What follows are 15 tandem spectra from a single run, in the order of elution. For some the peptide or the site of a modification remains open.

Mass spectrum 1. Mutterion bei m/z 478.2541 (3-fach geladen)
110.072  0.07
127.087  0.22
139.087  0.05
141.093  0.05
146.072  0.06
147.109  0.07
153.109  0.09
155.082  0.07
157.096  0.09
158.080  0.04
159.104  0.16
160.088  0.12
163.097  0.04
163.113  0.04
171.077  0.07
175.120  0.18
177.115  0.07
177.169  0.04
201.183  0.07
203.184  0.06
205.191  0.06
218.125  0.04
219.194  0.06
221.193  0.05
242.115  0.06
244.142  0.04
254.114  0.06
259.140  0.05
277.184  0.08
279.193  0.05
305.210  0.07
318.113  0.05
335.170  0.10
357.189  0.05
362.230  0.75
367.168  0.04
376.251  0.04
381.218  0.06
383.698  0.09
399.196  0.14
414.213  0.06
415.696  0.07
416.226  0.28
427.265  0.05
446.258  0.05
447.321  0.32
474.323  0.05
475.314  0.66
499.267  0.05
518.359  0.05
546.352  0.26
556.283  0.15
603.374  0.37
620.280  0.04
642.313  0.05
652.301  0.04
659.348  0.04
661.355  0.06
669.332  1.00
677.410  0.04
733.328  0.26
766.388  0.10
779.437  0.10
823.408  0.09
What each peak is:
127.087  GP-CO internal
155.082  GP internal
171.077  P[+15.9949]G internal
175.120  y1
242.115  P[+15.9949]GA internal
305.210  intact tag
318.113  P[+15.9949]GM[+15.9949] internal
335.170  y7-CH4SO^2+
362.230  b1
367.168  y7^2+
383.698  y8-CH4SO^2+
399.196  y4-NH3
415.696  y8^2+
416.226  y4
447.321  a2
475.314  b2
518.359  a3
546.352  b3
556.283  y6-CH4SO
603.374  b4
620.280  y6
669.332  y7-CH4SO
733.328  y7
823.408  y9-CH4SO
Call: [+304.2054]-GLAGPP[+15.9949]GM[+15.9949]P[+15.9949]GAR (more likely than not)

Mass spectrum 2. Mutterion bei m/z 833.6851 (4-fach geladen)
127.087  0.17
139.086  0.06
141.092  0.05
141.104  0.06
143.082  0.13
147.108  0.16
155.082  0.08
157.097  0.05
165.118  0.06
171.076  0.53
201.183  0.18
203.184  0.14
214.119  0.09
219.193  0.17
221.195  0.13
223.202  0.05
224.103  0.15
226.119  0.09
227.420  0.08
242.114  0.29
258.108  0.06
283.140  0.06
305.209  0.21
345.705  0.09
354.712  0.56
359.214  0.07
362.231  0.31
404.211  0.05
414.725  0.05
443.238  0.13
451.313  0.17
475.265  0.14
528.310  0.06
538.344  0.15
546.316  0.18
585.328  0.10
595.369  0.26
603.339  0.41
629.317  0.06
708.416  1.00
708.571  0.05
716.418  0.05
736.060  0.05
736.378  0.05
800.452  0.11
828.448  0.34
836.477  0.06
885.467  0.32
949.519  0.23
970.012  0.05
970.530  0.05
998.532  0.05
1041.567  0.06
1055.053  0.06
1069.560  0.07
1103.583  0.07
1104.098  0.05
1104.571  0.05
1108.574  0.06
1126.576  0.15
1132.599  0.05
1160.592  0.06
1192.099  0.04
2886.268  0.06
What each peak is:
127.087  GP-CO internal
143.082  P[+15.9949]G-CO internal
155.082  GP internal
171.076  P[+15.9949]G internal
224.103  PSG-H2O internal
226.119  PQ internal
242.114  PSG internal
258.108  P[+15.9949]GS internal
283.140  GPQ internal
305.209  intact tag
345.705  y4-H2O^2+
354.712  y4^2+
362.231  b1
451.313  y1
475.265  y7^2+
528.310  b3-H2O
538.344  y2
546.316  b3
585.328  b4-H2O
595.369  y3
603.339  b4
708.416  y4
716.418  P[+15.9949]GP[+15.9949]K[+304.2054] internal
736.060  y17^3+
800.452  a6
828.448  b6
836.477  y6
885.467  b7
949.519  y7
970.012  b15^2+
998.532  b16^2+
1055.053  y16^2+
1069.560  b9
1103.583  y17^2+
1108.574  b10-H2O
1126.576  b10
1192.099  b20^2+
Call: [+304.2054]-GPSGPQGPSGPP[+15.9949]GP[+15.9949]K[+304.2054]GNSGEP[+15.9949]GAP[+15.9949]GSK[+304.2054] (more likely than not) or [+304.2054]-GPSGPQGPSGP[+15.9949]P[+15.9949]GPK[+304.2054]GNSGEP[+15.9949]GAP[+15.9949]GSK[+304.2054] (less likely)
These differ only in where the modification sits.

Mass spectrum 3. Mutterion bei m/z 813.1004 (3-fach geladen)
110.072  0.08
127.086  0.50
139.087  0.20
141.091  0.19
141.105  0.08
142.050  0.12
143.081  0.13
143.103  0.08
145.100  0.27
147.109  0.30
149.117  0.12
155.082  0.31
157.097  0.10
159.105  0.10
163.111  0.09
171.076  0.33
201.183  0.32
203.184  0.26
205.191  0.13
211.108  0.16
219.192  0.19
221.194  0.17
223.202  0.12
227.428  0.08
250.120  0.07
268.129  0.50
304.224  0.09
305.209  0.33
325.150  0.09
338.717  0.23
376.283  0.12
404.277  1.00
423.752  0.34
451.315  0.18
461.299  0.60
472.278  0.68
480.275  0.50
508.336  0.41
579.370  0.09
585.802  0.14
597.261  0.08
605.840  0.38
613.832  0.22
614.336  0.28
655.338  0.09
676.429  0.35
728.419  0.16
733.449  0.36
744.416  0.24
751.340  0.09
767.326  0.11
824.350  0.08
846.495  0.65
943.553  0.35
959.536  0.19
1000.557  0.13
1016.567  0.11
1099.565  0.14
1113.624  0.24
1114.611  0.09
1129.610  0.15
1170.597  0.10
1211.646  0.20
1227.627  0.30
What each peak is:
127.086  GP-CO internal
143.081  GP[+15.9949]-CO internal
155.082  GP internal
171.076  GP[+15.9949] internal
211.108  PP[+15.9949] internal
268.129  P[+15.9949]GP internal
305.209  intact tag
325.150  GPP[+15.9949]G internal
338.717  y4^2+
376.283  a1
404.277  b1
423.752  y6^2+
451.315  y1
461.299  b2
472.278  y7^2+
508.336  y2
579.370  y3
605.840  y10^2+
676.429  y4
733.449  y5
744.416  b5
846.495  y6
943.553  y7
1000.557  y8
1099.565  b9
1113.624  y9
1170.597  b10
1227.627  b11
Call: [+304.2054]-VGP[+15.9949]P[+15.9949]GPSGNAGPP[+15.9949]GPP[+15.9949]GPAGK[+304.2054] (less likely) or [+304.2054]-VGPP[+15.9949]GP[+15.9949]SGNAGPP[+15.9949]GPP[+15.9949]GPAGK[+304.2054] (less likely)
These differ only in where the modification sits.

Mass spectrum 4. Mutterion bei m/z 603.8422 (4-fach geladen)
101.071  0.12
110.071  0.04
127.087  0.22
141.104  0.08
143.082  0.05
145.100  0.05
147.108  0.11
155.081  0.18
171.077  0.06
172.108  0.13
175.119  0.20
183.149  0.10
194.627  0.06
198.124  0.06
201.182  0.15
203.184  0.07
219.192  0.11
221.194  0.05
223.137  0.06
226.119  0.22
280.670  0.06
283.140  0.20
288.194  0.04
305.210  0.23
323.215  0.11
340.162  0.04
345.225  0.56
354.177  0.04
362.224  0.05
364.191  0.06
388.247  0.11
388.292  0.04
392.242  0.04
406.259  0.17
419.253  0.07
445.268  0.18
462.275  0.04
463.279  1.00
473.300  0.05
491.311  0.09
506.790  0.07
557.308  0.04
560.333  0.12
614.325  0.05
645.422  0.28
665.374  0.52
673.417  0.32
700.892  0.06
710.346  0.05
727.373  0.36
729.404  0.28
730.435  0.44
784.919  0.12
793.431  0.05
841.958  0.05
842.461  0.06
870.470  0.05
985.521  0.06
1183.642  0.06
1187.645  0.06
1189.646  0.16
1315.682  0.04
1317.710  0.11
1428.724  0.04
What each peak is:
101.071  imm Q
127.087  GP-CO internal
143.082  P[+15.9949]G-CO internal
155.081  GP internal
171.077  P[+15.9949]G internal
175.119  y1
198.124  PQ-CO internal
226.119  PQ internal
283.140  GPQ internal
305.210  intact tag
340.162  GPQG internal
345.225  y3
354.177  PQGA internal
364.191  y7^2+
406.259  b1
445.268  b2-H2O
463.279  b2
557.308  y5
560.333  b3
614.325  y6
645.422  a4
665.374  y10^2+
673.417  b4
700.892  y11^2+
710.346  y7-NH3
727.373  y7
729.404  y12^2+
730.435  b5
784.919  y13-NH3^2+
793.431  y13^2+
841.958  y14^2+
842.461  y14^2+ isotope
870.470  y15^2+
Call: [+304.2054]-TGPIGPQGAP[+15.9949]GK[+304.2054]P[+15.9949]GPDGLR (more likely than not)

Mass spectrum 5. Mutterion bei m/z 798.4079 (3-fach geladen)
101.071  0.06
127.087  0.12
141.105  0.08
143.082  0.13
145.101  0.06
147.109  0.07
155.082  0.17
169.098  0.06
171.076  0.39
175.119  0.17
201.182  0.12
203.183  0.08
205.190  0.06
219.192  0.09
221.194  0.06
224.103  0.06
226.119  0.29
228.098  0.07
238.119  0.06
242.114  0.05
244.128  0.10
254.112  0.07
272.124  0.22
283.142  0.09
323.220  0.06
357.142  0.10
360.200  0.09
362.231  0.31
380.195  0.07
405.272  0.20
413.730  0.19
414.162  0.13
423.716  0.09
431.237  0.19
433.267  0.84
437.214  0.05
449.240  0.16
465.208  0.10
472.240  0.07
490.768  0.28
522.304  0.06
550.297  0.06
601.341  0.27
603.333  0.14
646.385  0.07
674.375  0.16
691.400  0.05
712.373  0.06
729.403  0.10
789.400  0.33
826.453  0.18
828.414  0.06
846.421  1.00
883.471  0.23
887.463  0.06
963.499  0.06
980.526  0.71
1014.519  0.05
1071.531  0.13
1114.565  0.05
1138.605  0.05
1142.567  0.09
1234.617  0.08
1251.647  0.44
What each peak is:
101.071  imm Q
127.087  GP-CO internal
143.082  P[+15.9949]G-CO internal
155.082  GP internal
169.098  PA internal
171.076  P[+15.9949]G internal
175.119  y1
226.119  PQ internal
242.114  AP[+15.9949]G internal
254.112  P[+15.9949]GT-H2O internal
272.124  P[+15.9949]GT internal
283.142  GPQ internal
357.142  P[+15.9949]GAD internal
360.200  y3
362.231  b1
380.195  PGPQ internal
405.272  a2
413.730  y8^2+
414.162  P[+15.9949]GADG internal
431.237  y4
433.267  b2
437.214  PGPQG internal
490.768  y10^2+
550.297  PGPQGI internal
601.341  y6
603.333  b4
646.385  a5
674.375  b5
712.373  y7-NH3
729.403  y7
789.400  b6
826.453  y8
828.414  b7-H2O
846.421  b7
883.471  y9
963.499  y10-NH3
980.526  y10
1014.519  b9
1071.531  b10
1138.605  y12
1142.567  b11
1234.617  y13-NH3
1251.647  y13
Call: [+304.2054]-GAP[+15.9949]GADGPAGAP[+15.9949]GTPGPQGIAGQR (more likely than not)

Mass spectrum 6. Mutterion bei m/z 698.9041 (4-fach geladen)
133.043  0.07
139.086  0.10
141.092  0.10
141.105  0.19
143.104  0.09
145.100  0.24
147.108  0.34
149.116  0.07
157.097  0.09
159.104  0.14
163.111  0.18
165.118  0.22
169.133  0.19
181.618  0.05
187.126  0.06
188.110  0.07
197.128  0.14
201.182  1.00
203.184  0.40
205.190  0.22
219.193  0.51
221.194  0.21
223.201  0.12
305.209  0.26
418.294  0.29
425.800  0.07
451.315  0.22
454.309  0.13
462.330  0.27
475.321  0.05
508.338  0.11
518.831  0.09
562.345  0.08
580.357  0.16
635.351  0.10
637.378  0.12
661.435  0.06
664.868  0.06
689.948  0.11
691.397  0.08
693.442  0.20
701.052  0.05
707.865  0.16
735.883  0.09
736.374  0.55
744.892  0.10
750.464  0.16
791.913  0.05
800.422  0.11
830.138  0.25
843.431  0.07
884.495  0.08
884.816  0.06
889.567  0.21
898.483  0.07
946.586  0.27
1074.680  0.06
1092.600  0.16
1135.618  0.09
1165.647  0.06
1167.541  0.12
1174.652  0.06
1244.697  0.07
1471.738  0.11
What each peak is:
133.043  imm C(cam)
305.209  intact tag
418.294  b1
425.800  b2^2+
451.315  y1
518.831  b3^2+
562.345  y2-H2O
580.357  y2
635.351  b7^3+
661.435  y6^2+
693.442  y3
736.374  b6^2+
889.567  y5
1471.738  b6
Call: [+304.2054]-LK[+304.2054]E[+57.0215]C[+57.0215]C[+57.0215]DK[+304.2054]PVLEK[+304.2054] (more likely than not) or [+304.2054]-LK[+304.2054]EC[+57.0215]C[+57.0215]D[+57.0215]K[+304.2054]PVLEK[+304.2054] (less likely)
These differ only in where the modification sits.

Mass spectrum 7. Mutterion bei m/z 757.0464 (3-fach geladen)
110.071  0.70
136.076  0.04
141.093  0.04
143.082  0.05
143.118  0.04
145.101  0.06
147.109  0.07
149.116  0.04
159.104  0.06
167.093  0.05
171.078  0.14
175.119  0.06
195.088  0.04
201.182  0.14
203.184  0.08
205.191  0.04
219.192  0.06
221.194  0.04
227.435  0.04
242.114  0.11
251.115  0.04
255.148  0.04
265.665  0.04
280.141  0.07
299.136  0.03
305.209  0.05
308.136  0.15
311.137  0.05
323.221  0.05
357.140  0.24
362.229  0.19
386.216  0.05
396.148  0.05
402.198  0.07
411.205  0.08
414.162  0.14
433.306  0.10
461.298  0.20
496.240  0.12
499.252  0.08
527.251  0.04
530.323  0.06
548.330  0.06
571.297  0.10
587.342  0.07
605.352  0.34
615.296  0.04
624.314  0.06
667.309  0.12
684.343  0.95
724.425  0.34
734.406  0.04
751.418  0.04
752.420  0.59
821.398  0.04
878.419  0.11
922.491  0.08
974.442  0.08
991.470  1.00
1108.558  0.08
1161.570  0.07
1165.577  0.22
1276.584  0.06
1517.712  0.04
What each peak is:
110.071  imm H
143.082  P[+15.9949]G-CO internal
167.093  GH-CO internal
171.078  P[+15.9949]G internal
175.119  y1
195.088  GH internal
242.114  P[+15.9949]GA internal
251.115  HP[+15.9949] internal
255.148  y2-NH3
299.136  P[+15.9949]GQ internal
305.209  intact tag
308.136  P[+15.9949]GH internal
357.140  P[+15.9949]GAD internal
362.229  b1
386.216  y4
411.205  y8^2+
414.162  P[+15.9949]GADG internal
433.306  a2
461.298  b2
496.240  y10^2+
530.323  b3-H2O
548.330  b3
571.297  y6
587.342  b4-H2O
605.352  b4
667.309  y7-NH3
684.343  y7
724.425  a5
734.406  b5-H2O
752.420  b5
821.398  y8
878.419  y9
922.491  b7
974.442  y10-NH3
991.470  y10
1108.558  b9
1161.570  y12
1165.577  b10
1276.584  y13
1517.712  y16
Call: [+304.2054]-GVSGFP[+15.9949]GADGIP[+15.9949]GHP[+15.9949]GQGGPR (more likely than not)

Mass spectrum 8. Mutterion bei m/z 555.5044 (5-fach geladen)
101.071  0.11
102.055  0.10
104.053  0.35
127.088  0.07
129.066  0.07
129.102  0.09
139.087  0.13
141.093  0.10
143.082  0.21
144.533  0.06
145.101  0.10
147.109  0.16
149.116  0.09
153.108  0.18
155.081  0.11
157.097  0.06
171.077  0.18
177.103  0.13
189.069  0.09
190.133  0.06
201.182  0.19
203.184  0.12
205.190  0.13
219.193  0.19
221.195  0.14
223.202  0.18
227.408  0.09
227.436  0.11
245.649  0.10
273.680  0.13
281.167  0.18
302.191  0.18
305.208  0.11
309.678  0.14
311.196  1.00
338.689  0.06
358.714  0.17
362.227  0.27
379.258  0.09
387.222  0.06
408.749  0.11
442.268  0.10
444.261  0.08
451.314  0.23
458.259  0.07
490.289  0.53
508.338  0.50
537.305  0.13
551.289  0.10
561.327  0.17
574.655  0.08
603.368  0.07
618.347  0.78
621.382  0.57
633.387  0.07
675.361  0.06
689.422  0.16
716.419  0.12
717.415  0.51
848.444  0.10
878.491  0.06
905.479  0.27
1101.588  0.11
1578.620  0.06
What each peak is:
101.071  imm Q
102.055  imm E
104.053  imm M
129.066  AG internal
129.102  GV-CO internal
143.082  AA internal
157.097  GV internal
171.077  P[+15.9949]G internal
189.069  MG internal
305.208  intact tag
311.196  y3^2+
362.227  b1
451.314  y1
490.289  b2
508.338  y2
561.327  b3
574.655  y12^3+
603.368  y3-H2O
618.347  b4
621.382  y3
689.422  a5
716.419  P[+15.9949]GP[+15.9949]K[+304.2054] internal
717.415  b5
848.444  b6
878.491  y6
905.479  b7
Call: [+304.2054]-GQAGVMGFP[+15.9949]GP[+15.9949]K[+304.2054]GAAGEP[+15.9949]GK[+304.2054] (more likely than not)

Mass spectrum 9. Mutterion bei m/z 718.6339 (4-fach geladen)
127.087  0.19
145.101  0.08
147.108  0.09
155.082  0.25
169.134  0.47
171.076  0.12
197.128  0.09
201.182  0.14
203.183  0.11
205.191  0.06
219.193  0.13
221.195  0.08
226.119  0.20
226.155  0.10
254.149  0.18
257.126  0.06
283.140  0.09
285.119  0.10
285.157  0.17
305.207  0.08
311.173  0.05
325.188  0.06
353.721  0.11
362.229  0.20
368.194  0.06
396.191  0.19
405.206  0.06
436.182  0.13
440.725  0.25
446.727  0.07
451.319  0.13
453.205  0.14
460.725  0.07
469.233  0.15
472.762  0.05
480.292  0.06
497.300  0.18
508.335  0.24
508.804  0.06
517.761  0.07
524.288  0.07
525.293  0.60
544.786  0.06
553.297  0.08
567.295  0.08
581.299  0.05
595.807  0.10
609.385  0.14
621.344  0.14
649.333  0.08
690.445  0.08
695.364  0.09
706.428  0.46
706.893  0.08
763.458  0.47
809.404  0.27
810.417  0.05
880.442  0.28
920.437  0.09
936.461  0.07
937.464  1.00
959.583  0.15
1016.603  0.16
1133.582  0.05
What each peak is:
127.087  GP-CO internal
155.082  GP internal
169.134  PV-CO internal
171.076  P[+15.9949]G internal
197.128  PV internal
226.119  PQ internal
254.149  GPV internal
283.140  GPQ internal
285.119  P[+15.9949]GN internal
325.188  AGPV internal
353.721  y4^2+
362.229  b1
451.319  y1
453.205  P[+15.9949]GPQG internal
480.292  y7^2+
497.300  a2
508.335  y2
508.804  y8^2+
525.293  b2
609.385  y3
695.364  b4
706.428  y4
763.458  y5
809.404  b5
880.442  b6
920.437  b7-NH3
937.464  b7
959.583  y7
1016.603  y8
1133.582  b9
Call: [+304.2054]-GYP[+15.9949]GNAGPVGAAGAP[+15.9949]GPQGPVGPTGK[+304.2054] (more likely than not)

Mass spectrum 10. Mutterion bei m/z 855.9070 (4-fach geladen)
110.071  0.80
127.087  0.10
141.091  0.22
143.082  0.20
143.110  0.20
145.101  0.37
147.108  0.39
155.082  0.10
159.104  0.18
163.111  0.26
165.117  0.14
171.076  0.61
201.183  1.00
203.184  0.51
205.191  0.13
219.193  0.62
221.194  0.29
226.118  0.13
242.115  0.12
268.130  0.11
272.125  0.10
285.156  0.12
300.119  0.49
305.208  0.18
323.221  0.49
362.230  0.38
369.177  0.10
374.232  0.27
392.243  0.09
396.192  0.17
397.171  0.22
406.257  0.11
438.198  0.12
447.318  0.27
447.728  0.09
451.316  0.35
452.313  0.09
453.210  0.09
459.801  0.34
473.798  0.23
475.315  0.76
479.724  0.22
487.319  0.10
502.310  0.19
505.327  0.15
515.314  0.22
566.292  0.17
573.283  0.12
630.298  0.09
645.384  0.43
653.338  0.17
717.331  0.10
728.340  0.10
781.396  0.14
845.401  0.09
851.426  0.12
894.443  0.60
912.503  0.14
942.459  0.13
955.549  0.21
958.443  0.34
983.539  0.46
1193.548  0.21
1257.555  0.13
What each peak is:
242.115  P[+15.9949]GA internal
268.130  P[+15.9949]GP internal
300.119  P[+15.9949]GE internal
362.230  b1
397.171  PP[+15.9949]GE internal
438.198  P[+15.9949]GPP[+15.9949]G internal
447.318  a2
453.210  P[+15.9949]GPQG internal
475.315  b2
479.724  y10^2+
573.283  y5
630.298  y6
645.384  b4
653.338  y7-CH4SO
717.331  y7
781.396  y9-CH4SO
845.401  y9
894.443  y10-CH4SO
912.503  b7
955.549  a8
958.443  y10
983.539  b8
1193.548  y13-CH4SO
1257.555  y13
Call: [+304.2054]-GLP[+15.9949]GPP[+15.9949]GAP[+15.9949]GPQGFQGPP[+15.9949]GEP[+15.9949]GEP[+15.9949]GASGPM[+15.9949]GPR (less likely)

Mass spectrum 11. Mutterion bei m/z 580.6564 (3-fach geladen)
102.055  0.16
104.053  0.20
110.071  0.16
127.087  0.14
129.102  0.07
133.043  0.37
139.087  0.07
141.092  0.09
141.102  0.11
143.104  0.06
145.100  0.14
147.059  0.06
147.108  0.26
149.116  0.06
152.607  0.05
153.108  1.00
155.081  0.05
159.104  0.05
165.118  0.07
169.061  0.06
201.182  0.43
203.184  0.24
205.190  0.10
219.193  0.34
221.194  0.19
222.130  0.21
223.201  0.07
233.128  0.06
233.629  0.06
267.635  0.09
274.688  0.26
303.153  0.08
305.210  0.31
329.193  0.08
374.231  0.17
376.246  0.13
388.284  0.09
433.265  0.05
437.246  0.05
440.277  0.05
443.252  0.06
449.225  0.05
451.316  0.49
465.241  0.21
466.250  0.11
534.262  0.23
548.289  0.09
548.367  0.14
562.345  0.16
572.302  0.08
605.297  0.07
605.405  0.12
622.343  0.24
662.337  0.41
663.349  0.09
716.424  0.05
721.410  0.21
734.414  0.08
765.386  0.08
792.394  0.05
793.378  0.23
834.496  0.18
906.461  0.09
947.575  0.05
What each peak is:
104.053  imm M
110.071  imm H
233.629  y4^2+
305.210  intact tag
329.193  y3
376.246  b1
433.265  b2
449.225  y4-NH3
466.250  y4
548.289  b3
622.343  y6
662.337  b4
721.410  y7
765.386  a5
793.378  b5
834.496  y8
906.461  b6
947.575  y9
Call: [+304.2054]-AGN[+0.9840]NMLLVGVHGPR (about even) or [+304.2054]-AGNN[+0.9840]MLLVGVHGPR (about even)
These differ only in where the modification sits.

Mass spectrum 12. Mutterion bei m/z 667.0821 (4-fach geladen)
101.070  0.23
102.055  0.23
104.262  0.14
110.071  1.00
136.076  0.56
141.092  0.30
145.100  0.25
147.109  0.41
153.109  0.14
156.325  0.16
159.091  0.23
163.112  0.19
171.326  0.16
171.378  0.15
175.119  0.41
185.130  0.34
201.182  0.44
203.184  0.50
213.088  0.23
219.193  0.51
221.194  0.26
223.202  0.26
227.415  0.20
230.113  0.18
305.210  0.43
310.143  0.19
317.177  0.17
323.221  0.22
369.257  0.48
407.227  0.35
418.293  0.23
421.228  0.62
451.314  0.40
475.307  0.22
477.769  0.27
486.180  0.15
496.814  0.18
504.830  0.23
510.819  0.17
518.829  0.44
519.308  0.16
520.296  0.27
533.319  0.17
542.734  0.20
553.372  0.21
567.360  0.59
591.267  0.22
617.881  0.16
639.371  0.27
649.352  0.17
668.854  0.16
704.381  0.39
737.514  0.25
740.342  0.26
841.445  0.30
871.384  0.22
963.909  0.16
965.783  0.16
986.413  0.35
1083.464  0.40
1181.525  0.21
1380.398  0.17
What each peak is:
101.070  imm Q
102.055  imm E
110.071  imm H
136.076  imm Y
175.119  y1
310.143  PPD internal
418.293  b1
421.228  b5^2+
477.769  b6^2+
533.319  b2
704.381  b4
740.342  y5
841.445  b5
871.384  y6
986.413  y7
1083.464  y8
Call: [+304.2054]-LDGNHITQTSLPPDMYEC[+57.0215]LR at M+1 (almost certain)
Molecular formula: C107[13C]7H182N31[15N]O37S2 | Calculated monoisotopic mass: 2663.2990 Da | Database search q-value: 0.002

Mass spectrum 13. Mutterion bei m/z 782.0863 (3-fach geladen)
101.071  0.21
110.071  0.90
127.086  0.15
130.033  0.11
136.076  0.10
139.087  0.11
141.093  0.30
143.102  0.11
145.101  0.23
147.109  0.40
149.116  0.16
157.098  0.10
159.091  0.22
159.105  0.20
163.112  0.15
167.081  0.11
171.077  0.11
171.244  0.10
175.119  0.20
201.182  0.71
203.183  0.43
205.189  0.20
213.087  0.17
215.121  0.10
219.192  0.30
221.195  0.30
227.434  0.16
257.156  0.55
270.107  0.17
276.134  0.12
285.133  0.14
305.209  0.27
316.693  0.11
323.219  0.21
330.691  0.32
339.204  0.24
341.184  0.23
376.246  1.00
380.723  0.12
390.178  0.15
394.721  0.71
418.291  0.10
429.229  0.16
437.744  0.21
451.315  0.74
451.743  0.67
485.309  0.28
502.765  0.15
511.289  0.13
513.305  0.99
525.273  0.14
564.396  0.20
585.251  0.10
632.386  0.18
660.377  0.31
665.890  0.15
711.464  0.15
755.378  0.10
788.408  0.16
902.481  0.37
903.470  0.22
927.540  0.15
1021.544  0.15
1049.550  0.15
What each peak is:
101.071  imm Q
110.071  imm H
157.098  GV internal
213.087  PN[+0.9840] internal
257.156  b2^2+
270.107  PN[+0.9840]G internal
276.134  FQ internal
285.133  HF internal
305.209  intact tag
330.691  b3^2+
376.246  b1
390.178  FQN internal
394.721  b4^2+
451.315  y1
451.743  b5^2+
485.309  a2
513.305  b2
525.273  b6^2+
564.396  y2
585.251  PN[+0.9840]GVTD internal
632.386  a3
660.377  b3
711.464  y3
902.481  b5
927.540  y5
1021.544  a6
1049.550  b6
Call: [+304.2054]-AHFQNFPN[+0.9840]GVTDFIK[+304.2054] (highly likely)
Molecular formula: C95[13C]14H162N26[15N]2O29 | Calculated monoisotopic mass: 2343.2473 Da

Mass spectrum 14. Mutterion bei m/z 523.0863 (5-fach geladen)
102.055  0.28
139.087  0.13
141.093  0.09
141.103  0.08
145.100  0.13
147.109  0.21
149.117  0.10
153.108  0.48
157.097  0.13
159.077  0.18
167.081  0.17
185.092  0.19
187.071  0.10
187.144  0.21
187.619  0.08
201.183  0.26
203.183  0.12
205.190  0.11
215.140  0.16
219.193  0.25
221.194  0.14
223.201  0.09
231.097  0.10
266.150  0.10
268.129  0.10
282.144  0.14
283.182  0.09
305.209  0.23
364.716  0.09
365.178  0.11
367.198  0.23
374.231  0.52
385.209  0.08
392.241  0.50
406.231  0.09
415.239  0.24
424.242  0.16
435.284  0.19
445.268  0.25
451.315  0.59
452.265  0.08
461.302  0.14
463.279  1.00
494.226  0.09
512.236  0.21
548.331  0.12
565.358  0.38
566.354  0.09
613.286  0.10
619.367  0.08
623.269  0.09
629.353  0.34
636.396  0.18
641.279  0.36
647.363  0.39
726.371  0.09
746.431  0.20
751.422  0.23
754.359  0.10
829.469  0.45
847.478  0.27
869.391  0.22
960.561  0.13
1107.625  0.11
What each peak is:
102.055  imm E
157.097  PS-CO internal
159.077  N[+0.9840]A-CO internal
167.081  PS-H2O internal
185.092  PS internal
187.071  N[+0.9840]A internal
231.097  TE internal
282.144  PPS internal
283.182  y2^2+
305.209  intact tag
385.209  PSVT internal
392.241  b1
424.242  y5-NH3^2+
435.284  a2
445.268  b2-H2O
451.315  y1
463.279  b2
548.331  y2-NH3
565.358  y2
619.367  y3-NH3
629.353  b4-H2O
636.396  y3
647.363  b4
746.431  b5
751.422  y4
829.469  b6-H2O
847.478  b6
960.561  b7
1107.625  b8
Call: [+304.2054]-SAPSVTLFPPSTEELN[+0.9840]ANK[+304.2054] (almost certain)
Molecular formula: C102[13C]14H187N27[15N]2O38 | Calculated monoisotopic mass: 2610.4002 Da | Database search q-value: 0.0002

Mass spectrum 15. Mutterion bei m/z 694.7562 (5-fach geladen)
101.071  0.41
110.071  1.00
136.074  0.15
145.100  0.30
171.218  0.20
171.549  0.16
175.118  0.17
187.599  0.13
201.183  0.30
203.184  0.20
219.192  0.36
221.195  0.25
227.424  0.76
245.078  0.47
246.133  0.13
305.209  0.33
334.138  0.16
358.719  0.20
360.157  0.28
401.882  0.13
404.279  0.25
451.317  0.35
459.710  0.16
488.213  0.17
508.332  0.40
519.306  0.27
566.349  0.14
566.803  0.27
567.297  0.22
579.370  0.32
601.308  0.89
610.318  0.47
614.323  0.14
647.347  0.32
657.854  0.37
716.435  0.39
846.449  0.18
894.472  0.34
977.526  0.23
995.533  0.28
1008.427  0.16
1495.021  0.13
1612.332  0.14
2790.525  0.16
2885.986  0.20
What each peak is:
101.071  imm Q
110.071  imm H
245.078  DE internal
334.138  AFD internal
358.719  y4^2+
360.157  PFD internal
404.279  b1
451.317  y1
488.213  PFDQ internal
508.332  y2
519.306  b2
566.803  b7^2+
579.370  y3
601.308  b8-H2O^2+
610.318  b8^2+
647.347  y9^2+
657.854  b9-H2O^2+
716.435  y4
894.472  b5
977.526  b6-H2O
995.533  b6
Call: [+304.2054]-VDEFVTHSLPFDQINEAFDLMHAGK[+304.2054] at M+1 (about even) or [+304.2054]-VDEFVTHSLPFDQIN[+0.9840]EAFDLMHAGK[+304.2054] (about even) or [+304.2054]-VDEFVTHSLPFDQ[+0.9840]INEAFDLMHAGK[+304.2054] (less likely)
Deamidation and a 13C precursor both add about 1 Da.

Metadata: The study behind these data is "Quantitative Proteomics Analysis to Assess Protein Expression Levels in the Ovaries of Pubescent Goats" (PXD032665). The biological source of the sample is Capra hircus. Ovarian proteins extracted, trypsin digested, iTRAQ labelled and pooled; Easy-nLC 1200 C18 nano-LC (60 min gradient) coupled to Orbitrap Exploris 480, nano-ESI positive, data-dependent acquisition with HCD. The sample: strain: Anhui white goat; material: ovary; itraq mix: prepubertal and pubertal ovaries. Digestion enzyme: trypsin.